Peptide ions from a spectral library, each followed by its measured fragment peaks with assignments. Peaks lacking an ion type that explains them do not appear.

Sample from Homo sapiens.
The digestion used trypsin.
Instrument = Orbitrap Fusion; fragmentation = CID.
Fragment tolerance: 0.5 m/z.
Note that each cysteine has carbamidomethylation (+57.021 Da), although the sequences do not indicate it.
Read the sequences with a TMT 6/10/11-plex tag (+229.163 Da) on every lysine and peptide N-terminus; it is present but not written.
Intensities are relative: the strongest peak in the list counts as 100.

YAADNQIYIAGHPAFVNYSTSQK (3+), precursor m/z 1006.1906
1546.78/11 (b12)
1471.76/38 (y11 isotope)
1470.81/100 (y11)
1410.62/16 (b11 isotope)
1409.67/39 (b11)
1353.58/11 (b10 isotope)
1352.44/20 (b10)
1321.24/11 (b22++)
1302.55/16 (y9)
1281.44/16 (b9)
1183.90/24 (y19++)
1168.28/20 (b8)
1155.32/11 (y8)
1056.28/21 (y7)
1038.08/14 (b17++)
980.94/19 (b16++)
942.30/18 (y6)
931.34/25 (b15++)
892.23/26 (b6)
868.29/11 (y14++)
857.78/21 (b14++)
822.10/10 (b13++ or y20-H2O+++)
779.22/13 (y5)
773.85/30 (b12++)
735.93/14 (y11++)
650.27/21 (b4)
How sure: 0.99

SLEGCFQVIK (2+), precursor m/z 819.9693
1322.54/20 (y9)
1264.34/25 (b9 isotope)
1263.39/78 (b9)
1209.40/35 (y8)
1151.28/23 (b8 isotope)
1150.32/71 (b8)
1080.54/100 (y7)
1051.41/59 (b7)
1023.39/27 (y6)
924.37/15 (b6 isotope)
923.30/21 (b6)
863.30/24 (y5)
811.10/91 (parent-H2O++)
776.35/38 (b5)
748.33/18 (a5)
716.40/22 (y4)
616.29/17 (b4)
588.45/37 (y3)
559.26/64 (b3)
531.44/23 (a3)
489.40/53 (y2)
430.35/26 (b2)
376.27/97 (y1)
317.27/19 (b1)
How sure: 0.99

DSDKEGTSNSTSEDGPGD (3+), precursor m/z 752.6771
984.93/100 (b15++)
956.45/61 (y17++ or b14++)
947.44/8 (b14-H2O++ or y17-H2O++)
898.79/57 (b13++)
834.34/26 (b12++)
790.93/42 (b11++)
777.25/4 (y8)
740.39/24 (b10++)
696.78/28 (b9++)
677.31/4 (y7 isotope)
676.25/11 (y7)
640.20/12 (b8++)
596.36/14 (b7++)
571.21/3 (y6-H2O)
545.83/3 (b6++)
517.31/6 (b5++)
460.17/12 (y5)
345.13/9 (y4)
288.14/11 (y3)
How sure: 0.99

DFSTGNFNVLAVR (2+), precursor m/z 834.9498
1494.84/34 (b12)
1395.69/28 (b11)
1324.53/100 (y12 or b10)
1211.36/36 (b9)
1178.32/18 (y11 isotope)
1177.36/55 (y11)
1113.32/14 (b8 isotope)
1112.23/29 (b8)
1090.34/30 (y10)
998.29/21 (b7)
989.33/40 (y9)
851.47/35 (b6)
826.13/99 (parent-H2O++)
818.45/25 (y7)
737.40/15 (b5)
680.26/27 (b4)
671.34/13 (y6)
662.14/14 (b4-H2O)
579.30/28 (b3)
557.31/18 (y5)
551.37/13 (a3)
492.28/26 (b2)
464.33/15 (a2)
345.23/50 (y3 or b1)
How sure: 0.99